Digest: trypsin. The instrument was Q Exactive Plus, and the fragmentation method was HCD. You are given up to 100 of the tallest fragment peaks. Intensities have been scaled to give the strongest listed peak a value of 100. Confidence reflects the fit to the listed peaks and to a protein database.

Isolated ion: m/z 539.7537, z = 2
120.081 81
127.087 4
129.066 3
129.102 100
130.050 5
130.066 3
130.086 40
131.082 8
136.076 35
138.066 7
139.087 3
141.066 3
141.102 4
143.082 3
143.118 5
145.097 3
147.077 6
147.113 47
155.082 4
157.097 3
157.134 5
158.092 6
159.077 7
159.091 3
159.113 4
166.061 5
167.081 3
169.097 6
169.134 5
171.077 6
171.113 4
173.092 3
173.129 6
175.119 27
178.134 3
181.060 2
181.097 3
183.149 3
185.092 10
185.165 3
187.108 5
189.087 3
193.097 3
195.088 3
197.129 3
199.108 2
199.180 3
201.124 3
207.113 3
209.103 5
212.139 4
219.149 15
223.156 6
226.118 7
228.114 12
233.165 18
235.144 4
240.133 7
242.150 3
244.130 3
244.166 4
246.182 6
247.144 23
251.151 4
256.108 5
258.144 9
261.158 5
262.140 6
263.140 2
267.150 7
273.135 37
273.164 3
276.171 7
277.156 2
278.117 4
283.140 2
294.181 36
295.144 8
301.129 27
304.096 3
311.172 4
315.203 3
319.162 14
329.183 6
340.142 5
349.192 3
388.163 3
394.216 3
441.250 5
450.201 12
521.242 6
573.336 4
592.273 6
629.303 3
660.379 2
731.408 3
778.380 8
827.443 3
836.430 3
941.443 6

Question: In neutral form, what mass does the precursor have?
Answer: 1077.493 Da, from (m/z − 1.00728) × 2.

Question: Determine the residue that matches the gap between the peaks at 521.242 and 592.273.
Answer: The gap is 71.031, which matches alanine (A), residue mass 71.037.

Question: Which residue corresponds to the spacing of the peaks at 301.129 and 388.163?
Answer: The gap comes to 87.034. The residue that fits is serine (S), residue mass 87.032.

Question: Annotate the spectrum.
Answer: 147.113 -> y1 +K; 262.140 -> y2 +D; 319.162 -> y3 +G; 450.201 -> y4 +M; 521.242 -> y5 +A; 592.273 -> y6 +A; 778.380 -> y8 +SV; 941.443 -> y9 +Y; 301.129 -> b2 +HY; 388.163 -> b3 +S; 629.303 -> b6 +VAA; 129.102 -> y1-H2O; 130.086 -> y1-NH3; 244.130 -> y2-H2O; 273.135 -> a2; 240.133 -> internal SVA-H2O; 242.150 -> internal VAA; 258.144 -> internal SVA; 304.096 -> internal MGD; 329.183 -> internal SVAA; 136.076 -> Y immonium

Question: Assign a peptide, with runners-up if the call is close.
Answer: {"HYSVAAMGDK": 0.99}